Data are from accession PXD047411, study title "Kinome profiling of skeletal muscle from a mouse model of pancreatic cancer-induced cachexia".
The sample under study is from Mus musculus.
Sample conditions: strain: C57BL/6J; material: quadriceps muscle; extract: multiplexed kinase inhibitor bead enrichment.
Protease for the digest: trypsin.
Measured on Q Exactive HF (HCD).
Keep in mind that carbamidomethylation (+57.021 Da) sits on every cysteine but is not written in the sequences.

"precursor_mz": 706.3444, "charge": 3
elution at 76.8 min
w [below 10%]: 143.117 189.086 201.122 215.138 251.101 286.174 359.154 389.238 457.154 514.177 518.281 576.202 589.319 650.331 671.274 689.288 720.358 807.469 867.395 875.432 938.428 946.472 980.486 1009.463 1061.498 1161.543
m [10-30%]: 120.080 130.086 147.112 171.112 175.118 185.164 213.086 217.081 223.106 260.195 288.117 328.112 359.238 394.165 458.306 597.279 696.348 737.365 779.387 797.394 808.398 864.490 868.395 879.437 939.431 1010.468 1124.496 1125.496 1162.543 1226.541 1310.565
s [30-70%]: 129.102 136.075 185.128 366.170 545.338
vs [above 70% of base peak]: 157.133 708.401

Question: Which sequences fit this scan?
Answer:
#1 MTIHNVTPDDEGVYSVIAR [0.99]

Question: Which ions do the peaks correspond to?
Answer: 175.12 -> y1, 359.24 -> y3, 458.31 -> y4, 545.34 -> y5, 708.40 -> y6, 807.47 -> y7, 864.49 -> y8, 597.28 -> b5, 696.35 -> b6, 797.39 -> b7, 1124.50 -> b10, 1310.57 -> b12, 779.39 -> b7-H2O, 328.11 -> int(PDD), 457.15 -> int(PDDE), 514.18 -> int(PDDEG), 136.08 -> Imm-Y

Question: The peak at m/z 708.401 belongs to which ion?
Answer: m/z 708.401 is due to y6, that is, the last 6 residues (YSVIAR), charge 1+.

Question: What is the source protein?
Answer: Titin (Ttn, A2ASS6), residues 9778 to 9796.

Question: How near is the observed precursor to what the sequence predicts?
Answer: From the calculated m/z, 706.3492, an error of -6.9 ppm follows.

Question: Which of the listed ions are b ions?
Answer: b5, b6, b7, b10 and b12.